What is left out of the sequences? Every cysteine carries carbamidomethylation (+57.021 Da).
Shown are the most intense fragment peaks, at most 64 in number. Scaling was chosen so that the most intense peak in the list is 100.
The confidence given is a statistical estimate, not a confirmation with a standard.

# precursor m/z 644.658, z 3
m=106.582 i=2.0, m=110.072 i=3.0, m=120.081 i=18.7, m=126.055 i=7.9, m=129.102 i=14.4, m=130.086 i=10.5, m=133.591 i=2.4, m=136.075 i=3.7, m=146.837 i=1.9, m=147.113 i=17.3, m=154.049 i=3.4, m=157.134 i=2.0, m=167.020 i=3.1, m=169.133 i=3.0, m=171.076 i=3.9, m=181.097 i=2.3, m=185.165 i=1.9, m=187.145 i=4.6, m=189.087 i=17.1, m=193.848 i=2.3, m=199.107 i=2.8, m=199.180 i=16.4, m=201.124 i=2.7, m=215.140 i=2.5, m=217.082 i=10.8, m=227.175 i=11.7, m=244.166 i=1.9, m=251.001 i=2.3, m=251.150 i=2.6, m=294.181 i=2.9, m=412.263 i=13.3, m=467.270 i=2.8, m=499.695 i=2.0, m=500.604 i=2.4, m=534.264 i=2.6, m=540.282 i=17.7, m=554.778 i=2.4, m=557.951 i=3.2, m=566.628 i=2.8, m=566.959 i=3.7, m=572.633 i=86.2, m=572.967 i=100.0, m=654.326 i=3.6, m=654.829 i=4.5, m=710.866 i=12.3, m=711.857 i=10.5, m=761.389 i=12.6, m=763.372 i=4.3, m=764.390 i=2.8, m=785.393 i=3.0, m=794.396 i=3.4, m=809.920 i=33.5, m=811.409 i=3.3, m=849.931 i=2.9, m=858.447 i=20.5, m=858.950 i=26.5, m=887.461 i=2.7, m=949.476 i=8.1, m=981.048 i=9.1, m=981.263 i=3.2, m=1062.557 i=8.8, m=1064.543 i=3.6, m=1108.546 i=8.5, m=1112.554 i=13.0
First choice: SEPPTLAQPSRWSSNFK - 0.99
Modified residues: none
Matched intensity: 68%
From protein: STE20-like serine/threonine-protein kinase (SLK, Q9H2G2)
Location: 250-266
Organism: Homo sapiens
Precursor neutral mass: 1930.952 Da
Ion assignments:
* 120.081 = F immonium
* 129.102 = y(1)-18
* 130.086 = y(1)-17
* 147.113 = y(1)
* 189.087 = a(2)
* 217.082 = b(2)
* 294.181 = y(2)
* 540.282 = y(14)^3
* 554.778 = y(9)^2
* 572.633 = y(15)^3
* 572.967 = y(15)^3 iso1
* 654.326 = y(11)^2
* 654.829 = y(11)^2 iso1
* 710.866 = y(12)^2
* 761.389 = y(13)^2
* 809.920 = y(14)^2
* 849.931 = y(15)-17^2
* 858.447 = y(15)^2
* 858.950 = y(15)^2 iso1
* 1108.546 = y(9)

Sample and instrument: Source species: Homo sapiens. Sample details: method: Q Exactive, LC-MS/MS. Proteins were cut into peptides with trypsin. Peptides were fragmented with HCD.